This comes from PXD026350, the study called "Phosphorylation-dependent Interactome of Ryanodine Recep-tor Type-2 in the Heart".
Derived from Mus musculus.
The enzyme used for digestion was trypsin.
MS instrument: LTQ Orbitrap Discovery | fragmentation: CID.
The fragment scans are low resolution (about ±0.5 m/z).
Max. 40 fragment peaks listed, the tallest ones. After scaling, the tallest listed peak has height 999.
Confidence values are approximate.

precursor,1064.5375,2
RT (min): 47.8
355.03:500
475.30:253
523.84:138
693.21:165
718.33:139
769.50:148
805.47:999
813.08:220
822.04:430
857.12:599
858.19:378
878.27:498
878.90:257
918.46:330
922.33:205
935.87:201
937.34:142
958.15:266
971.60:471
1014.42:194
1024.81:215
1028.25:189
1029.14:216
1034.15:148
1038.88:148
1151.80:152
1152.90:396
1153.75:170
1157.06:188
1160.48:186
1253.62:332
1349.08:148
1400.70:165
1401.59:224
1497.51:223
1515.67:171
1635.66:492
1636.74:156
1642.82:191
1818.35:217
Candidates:
- (+57.02)-EADIQNFTSFISKDSIQK	70%
- E(+57.02)ADIQNFTSFISKDSIQK	20%
Source protein: Enoyl-CoA delta isomerase 1, mitochondrial (Eci1, P42125)
Residues: 258-275
Taxon: Mus musculus
Neutral mass: 2127.060 Da
Ion assignments (first sequence):
m/z 475.30: y4
m/z 718.33: y6
m/z 805.47: y7
m/z 918.46: y8
m/z 1253.62: y11
m/z 1400.70: y12
m/z 1642.82: y14
m/z 822.04: y14++
m/z 878.27: y15++
m/z 935.87: y16++
m/z 971.60: y17++
m/z 813.08: y14-H2O++
m/z 355.03: b3-H2O